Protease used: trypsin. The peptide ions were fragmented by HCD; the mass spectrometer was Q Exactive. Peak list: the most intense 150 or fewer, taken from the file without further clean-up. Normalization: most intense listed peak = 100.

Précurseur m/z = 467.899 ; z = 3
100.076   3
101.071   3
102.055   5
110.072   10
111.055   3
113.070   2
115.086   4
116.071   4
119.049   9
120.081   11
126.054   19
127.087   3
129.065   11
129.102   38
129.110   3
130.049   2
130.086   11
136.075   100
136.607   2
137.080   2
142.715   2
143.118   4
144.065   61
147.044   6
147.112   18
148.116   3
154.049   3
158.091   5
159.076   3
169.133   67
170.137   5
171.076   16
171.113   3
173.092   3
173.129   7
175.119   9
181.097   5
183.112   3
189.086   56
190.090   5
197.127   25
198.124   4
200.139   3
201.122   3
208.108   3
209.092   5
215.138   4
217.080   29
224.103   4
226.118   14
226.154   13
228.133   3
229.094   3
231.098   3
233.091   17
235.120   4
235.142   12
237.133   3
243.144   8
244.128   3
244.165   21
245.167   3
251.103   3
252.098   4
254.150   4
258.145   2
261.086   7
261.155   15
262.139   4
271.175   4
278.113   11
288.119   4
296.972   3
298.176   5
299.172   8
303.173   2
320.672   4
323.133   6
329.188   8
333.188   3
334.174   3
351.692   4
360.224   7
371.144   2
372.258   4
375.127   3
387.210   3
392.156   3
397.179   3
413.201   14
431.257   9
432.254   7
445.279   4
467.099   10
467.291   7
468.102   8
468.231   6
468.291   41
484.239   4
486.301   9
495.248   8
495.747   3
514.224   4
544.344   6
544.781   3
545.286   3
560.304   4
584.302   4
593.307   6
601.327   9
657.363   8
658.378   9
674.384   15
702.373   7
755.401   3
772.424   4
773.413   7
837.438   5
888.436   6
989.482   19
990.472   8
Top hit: DTPVTDATDNKPK, 99%
PTMs: none
Molecular formula: C58H96N16O24
Monoisotopic mass: 1400.6783 Da
Backbone bonds with an ion: 11 of 12
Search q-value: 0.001
Order taken from the database: D1-T2
Fragment annotation: 129.102: y_1-18; 130.086: y_1-17; 147.112: y_1; 148.116: y_1 13C; 189.086: a_2; 190.090: a_2 13C; 217.080: b_2; 226.154: y_2-18; 235.142: y_4-17(2+); 244.165: y_2; 245.167: y_2 13C; 288.119: int(TDA); 298.176: int(TPV); 351.692: y_6(2+); 372.258: y_3; 387.210: y_7(2+); 413.201: b_4; 468.291: y_4-18; 484.239: int(PVTDA); 486.301: y_4; 495.248: y_9(2+); 495.747: y_9(2+) 13C; 544.781: y_10(2+); 545.286: y_10(2+) 13C; 584.302: y_5-17; 593.307: y_11(2+); 601.327: y_5; 702.373: y_6; 755.401: y_7-18; 773.413: y_7; 888.436: y_8; 989.482: y_9